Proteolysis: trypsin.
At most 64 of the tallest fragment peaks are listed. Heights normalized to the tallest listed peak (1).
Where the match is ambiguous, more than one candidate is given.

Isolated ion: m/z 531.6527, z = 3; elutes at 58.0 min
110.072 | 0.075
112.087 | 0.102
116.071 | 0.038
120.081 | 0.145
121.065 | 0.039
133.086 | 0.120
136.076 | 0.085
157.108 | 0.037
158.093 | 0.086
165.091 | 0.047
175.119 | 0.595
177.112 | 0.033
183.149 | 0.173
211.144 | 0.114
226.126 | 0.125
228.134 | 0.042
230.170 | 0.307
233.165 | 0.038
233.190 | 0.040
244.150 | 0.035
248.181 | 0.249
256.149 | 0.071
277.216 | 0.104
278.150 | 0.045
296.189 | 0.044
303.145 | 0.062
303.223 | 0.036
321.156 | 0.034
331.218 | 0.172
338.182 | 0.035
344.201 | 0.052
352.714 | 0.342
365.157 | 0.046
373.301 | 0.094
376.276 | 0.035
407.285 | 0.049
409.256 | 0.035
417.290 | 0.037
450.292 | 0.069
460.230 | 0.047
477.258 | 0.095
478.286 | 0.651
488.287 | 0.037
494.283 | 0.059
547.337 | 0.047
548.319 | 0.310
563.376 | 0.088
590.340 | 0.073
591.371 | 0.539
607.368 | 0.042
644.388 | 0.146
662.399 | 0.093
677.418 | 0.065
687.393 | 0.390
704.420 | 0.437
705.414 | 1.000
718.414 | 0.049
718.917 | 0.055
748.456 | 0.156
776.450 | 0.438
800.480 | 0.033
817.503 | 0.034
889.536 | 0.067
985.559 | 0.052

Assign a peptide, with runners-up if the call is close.
1. (tmt)-TFINALPIYRR | 95%

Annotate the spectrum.
175.119 (y1) | 494.283 (y3) | 607.368 (y4) | 704.420 (y5) | 352.714 (y5++) | 817.503 (y6) | 409.256 (y6++) | 331.218 (b1) | 478.286 (b2) | 591.371 (b3) | 705.414 (b4) | 776.450 (b5) | 889.536 (b6) | 157.108 (y1-H2O) | 158.093 (y1-NH3) | 477.258 (y3-NH3) | 590.340 (y4-NH3) | 344.201 (y5-NH3++) | 800.480 (y6-NH3) | 985.559 (y8-NH3) | 303.223 (a1) | 450.292 (a2) | 563.376 (a3) | 677.418 (a4) | 748.456 (a5) | 183.149 (int LP-CO) | 211.144 (int LP) | 228.134 (int IN) | 112.087 (immonium R-NH3) | 120.081 (immonium F) | 136.076 (immonium Y) | 230.170 (intact tag)

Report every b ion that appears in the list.
b1, b2, b3, b4, b5 and b6.